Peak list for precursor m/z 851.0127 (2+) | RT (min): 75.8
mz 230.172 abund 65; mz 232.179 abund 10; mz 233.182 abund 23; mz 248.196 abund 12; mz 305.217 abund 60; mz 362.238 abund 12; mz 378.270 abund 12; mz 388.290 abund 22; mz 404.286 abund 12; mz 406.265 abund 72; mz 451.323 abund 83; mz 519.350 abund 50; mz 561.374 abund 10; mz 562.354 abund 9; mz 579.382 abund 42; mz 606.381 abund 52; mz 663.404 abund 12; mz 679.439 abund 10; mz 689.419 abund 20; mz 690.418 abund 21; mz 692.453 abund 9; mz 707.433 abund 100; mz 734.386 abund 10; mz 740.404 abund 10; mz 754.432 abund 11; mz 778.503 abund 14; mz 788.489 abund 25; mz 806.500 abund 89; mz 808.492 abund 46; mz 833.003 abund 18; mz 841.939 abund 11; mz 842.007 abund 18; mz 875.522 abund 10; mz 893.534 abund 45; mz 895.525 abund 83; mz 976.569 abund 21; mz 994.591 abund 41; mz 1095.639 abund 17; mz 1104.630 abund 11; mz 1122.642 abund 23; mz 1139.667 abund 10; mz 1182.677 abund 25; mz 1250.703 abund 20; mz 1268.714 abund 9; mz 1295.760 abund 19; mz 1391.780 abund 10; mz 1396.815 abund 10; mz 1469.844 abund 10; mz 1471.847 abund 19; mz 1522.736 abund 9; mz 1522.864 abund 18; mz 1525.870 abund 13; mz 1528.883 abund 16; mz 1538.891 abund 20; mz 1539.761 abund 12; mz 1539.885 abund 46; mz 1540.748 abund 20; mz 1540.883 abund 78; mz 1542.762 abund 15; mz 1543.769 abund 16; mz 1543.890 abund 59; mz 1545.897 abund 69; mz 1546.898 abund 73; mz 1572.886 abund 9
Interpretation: [TMTpro]-TLSTVSTQQK[TMTpro]
Estimated probability: 0.99
Other possibilities: -
Molecular formula: C61[13C]14H131N15[15N]4O24
Error: +8.4 ppm
Share of listed intensity explained: 57%
Cleavages seen: 9 of 9
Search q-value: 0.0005
Protein: Golgin subfamily A member 2 (Golga2, Q921M4)
Observed mass: 1700.011 Da
Peak assignments: 305.22 [whole tag], 378.27 [a1], 406.27 [b1], 451.32 [y1], 519.35 [b2], 561.37 [y2-H2O], 562.35 [y2-NH3], 579.38 [y2], 606.38 [b3], 679.44 [a4], 689.42 [b4-H2O], 690.42 [y3-NH3], 707.43 [b4], 778.50 [a5], 788.49 [b5-H2O], 806.50 [b5], 808.49 [y4], 842.01 [prec-H2O++], 875.52 [b6-H2O], 893.53 [b6], 895.53 [y5], 976.57 [b7-H2O], 994.59 [b7], 1095.64 [y7], 1104.63 [b8-H2O], 1122.64 [b8], 1182.68 [y8], 1250.70 [b9], 1295.76 [y9]

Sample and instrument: Sample: Mus musculus. Hippocampal tissue fractions run on short gels, in-gel trypsin digestion, TMT18-plex labelling, pooled, basic pH RP fractionation, nano C18 90 min gradient LC-MS/MS on Orbitrap Exploris 480, data-dependent HCD. Sample details: run type: fraction series; material: hippocampus; fraction: 6. Proteolytic enzyme: trypsin. The measurements used Orbitrap Exploris 480 as the mass spectrometer and HCD for fragmentation.